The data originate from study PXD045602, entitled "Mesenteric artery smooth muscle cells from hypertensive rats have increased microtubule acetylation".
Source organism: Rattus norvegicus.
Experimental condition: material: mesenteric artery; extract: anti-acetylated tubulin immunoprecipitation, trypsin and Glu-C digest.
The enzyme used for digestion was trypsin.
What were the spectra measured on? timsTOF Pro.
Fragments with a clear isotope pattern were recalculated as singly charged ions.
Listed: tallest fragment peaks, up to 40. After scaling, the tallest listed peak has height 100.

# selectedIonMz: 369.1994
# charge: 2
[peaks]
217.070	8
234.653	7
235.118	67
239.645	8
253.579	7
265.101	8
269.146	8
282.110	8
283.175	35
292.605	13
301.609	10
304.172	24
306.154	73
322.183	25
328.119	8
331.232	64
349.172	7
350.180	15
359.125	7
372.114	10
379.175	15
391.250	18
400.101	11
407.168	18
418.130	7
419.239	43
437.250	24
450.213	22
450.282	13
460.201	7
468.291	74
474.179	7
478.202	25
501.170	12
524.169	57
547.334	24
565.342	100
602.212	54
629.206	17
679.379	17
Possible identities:
1. GDPHALK [95%]
Mods: none; Elemental formula: C32H52N10O10; Theoretical neutral mass: 736.3868 Da; Precursor mass error: -3.4 ppm; Matched intensity: 45%; Species: Staphylococcus aureus; Peptide ends: one end was not made by the enzyme
Identified fragments: y3 at 331.23 | y4 at 468.29 | y5 at 565.34 | y5(2+) at 283.18 | b4 at 407.17 | b5 at 478.20 | y4-H2O at 450.28 | PHA internal at 306.15 | PHAL internal at 419.24